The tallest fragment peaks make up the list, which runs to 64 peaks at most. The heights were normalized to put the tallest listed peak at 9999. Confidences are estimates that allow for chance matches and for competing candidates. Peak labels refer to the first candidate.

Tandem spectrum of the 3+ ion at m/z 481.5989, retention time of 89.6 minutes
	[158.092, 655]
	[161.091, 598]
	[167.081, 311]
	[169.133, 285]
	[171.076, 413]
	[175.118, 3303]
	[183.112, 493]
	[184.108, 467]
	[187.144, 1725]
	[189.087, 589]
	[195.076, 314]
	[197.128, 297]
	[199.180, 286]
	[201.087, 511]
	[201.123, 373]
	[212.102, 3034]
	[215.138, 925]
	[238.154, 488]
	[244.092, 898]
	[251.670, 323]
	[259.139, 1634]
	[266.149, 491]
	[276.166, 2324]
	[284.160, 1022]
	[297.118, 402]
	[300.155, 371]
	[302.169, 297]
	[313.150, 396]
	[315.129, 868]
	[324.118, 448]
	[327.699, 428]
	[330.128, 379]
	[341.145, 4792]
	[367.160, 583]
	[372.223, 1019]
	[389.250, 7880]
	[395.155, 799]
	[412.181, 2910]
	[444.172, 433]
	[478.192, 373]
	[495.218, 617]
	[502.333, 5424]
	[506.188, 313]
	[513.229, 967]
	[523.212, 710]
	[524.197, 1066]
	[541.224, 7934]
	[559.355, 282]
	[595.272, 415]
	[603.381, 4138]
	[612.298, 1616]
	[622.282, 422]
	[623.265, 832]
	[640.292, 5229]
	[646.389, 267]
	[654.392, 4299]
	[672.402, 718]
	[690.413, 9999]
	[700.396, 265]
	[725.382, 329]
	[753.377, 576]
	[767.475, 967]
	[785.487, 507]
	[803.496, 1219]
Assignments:
y1 +R: 175.118
y2 +T: 276.166
y3 +L: 389.250
y4 +I: 502.333
y4^2: 251.670
y5 +T: 603.381
y6 +S: 690.413
y7 +L: 803.496
b2 +PN: 212.102
b3 +E: 341.145
b4 +A: 412.181
b5 +E: 541.224
b6 +V: 640.292
b7 +L: 753.377
y1-NH3: 158.092
y2-NH3: 259.139
y3-NH3: 372.223
y6-H2O: 672.402
y7-H2O: 785.487
b2-NH3: 195.076
b3-NH3: 324.118
b4-NH3: 395.155
b5-H2O: 523.212
b5-NH3: 524.197
b6-H2O: 622.282
b6-NH3: 623.265
a2: 184.108
a3: 313.150
a5: 513.229
a6: 612.298
a7: 725.382
int. ST-CO: 161.091
int. ST-H2O: 171.076
int. LS-H2O: 183.112
int. TI-CO: 187.144
int. ST: 189.087
int. TI-H2O: 197.128
int. EA: 201.087
int. LS: 201.123
int. TI: 215.138
int. NE: 244.092
int. LST-H2O: 284.160
int. NEA-H2O: 297.118
int. AEV: 300.155
int. LST: 302.169
int. NEA: 315.129
int. EAE: 330.128
int. NEAE: 444.172
Peptide call: PNEAEVLSTILTR
Probability: 99%
Not ruled out: none close
Calculated monoisotopic mass: 1441.7777 Da
Bonds covered: 11 of 12
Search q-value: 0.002

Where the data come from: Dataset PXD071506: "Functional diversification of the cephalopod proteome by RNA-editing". Species listed for the study: Homo sapiens and Doryteuthis pealeii. Proteins were subjected to digestion with trypsin. These are HCD spectra acquired on Orbitrap Exploris 480.